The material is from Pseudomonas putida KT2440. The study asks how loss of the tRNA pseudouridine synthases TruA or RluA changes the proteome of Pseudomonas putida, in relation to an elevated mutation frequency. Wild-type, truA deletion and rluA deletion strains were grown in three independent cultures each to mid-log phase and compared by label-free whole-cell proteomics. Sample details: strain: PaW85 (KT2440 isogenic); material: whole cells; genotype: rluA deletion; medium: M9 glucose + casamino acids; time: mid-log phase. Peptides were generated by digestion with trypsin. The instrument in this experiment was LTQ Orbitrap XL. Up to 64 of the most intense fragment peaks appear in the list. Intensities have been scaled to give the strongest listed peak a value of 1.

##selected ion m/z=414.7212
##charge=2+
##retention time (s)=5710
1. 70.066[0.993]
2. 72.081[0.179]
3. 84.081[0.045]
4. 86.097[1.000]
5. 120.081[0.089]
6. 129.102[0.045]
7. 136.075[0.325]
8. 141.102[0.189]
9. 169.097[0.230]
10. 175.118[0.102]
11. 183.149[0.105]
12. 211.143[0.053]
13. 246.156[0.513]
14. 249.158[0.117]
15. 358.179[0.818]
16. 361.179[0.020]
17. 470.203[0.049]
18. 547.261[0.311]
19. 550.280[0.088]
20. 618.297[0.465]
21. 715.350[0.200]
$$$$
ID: LPAWDAR
Est. probability: 98%
Formula: C38H57N11O10
Mass error: -1.4 ppm
Intensity explained: 85%
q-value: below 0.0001
Protein: Energy-dependent translational throttle protein EttA (ettA, Q88Q24)
Protein's organism: Pseudomonas putida
Neutral mass: 827.428 Da
Order not shown by the fragments: none
Fragment assignments:
m/z 70.066: immonium P
m/z 86.097: immonium L/I
m/z 141.102: PA-CO internal
m/z 169.097: PA internal
m/z 175.118: y1
m/z 183.149: a2
m/z 211.143: b2
m/z 246.156: y2
m/z 358.179: y6++
m/z 361.179: y3
m/z 470.203: PAWD internal
m/z 547.261: y4
m/z 618.297: y5
m/z 715.350: y6